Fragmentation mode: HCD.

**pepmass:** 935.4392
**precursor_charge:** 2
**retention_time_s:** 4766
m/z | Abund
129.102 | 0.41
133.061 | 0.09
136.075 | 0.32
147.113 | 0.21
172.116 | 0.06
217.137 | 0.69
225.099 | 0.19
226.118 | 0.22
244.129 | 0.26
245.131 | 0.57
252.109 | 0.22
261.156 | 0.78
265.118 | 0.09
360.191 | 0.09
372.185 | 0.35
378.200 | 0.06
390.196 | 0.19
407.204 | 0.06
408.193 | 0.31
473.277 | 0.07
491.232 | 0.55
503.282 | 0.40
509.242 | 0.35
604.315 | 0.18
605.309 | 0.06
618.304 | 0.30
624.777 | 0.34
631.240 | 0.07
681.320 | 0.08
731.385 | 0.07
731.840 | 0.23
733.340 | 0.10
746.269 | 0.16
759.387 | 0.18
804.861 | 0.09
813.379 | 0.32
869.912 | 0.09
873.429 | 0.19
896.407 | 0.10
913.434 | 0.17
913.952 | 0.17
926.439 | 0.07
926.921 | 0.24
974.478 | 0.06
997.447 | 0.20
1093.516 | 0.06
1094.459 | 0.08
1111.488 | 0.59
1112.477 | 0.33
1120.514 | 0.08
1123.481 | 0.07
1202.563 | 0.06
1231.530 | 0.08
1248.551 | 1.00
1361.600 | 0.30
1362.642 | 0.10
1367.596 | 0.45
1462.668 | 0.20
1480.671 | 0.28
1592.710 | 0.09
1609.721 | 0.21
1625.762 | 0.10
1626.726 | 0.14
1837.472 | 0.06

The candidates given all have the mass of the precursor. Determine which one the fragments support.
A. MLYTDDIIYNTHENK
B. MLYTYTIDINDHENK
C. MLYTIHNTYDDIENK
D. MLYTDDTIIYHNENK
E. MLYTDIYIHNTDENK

C

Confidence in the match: 0.99
Marked peaks: 1248.55 (y10), 261.16 (y2), 217.14 (a2), 1111.49 (y9), 245.13 (b2), 491.23 (b4-H2O), 1367.60 (b11), 129.10 (y1-H2O), 503.28 (y4), 372.19 (y3-H2O), 509.24 (b4), 624.78 (y10++), 813.38 (y13++), 136.08 (imm Y), 408.19 (b3), 618.30 (y5), 1480.67 (b12), 244.13 (y2-NH3), 926.92 (p-NH3++), 731.84 (y12++), 252.11 (int(HN)), 147.11 (y1), 1609.72 (b13), 1462.67 (y12), 997.45 (y8), 873.43 (b7), 390.20 (y3), 759.39 (b6), 604.32 (b5-H2O), 1625.76 (y13), 896.41 (y7), 733.34 (y6), 265.12 (int(YT)), 869.91 (y14++), 804.86 (y13-NH3++), 360.19 (int(LYT-H2O)), 1592.71 (b13-NH3), 1094.46 (y9-NH3), 1120.51 (b9-NH3), 681.32 (y11++), 1231.53 (y10-NH3), 926.44 (p-H2O++), 378.20 (int(LYT)), 974.48 (b8)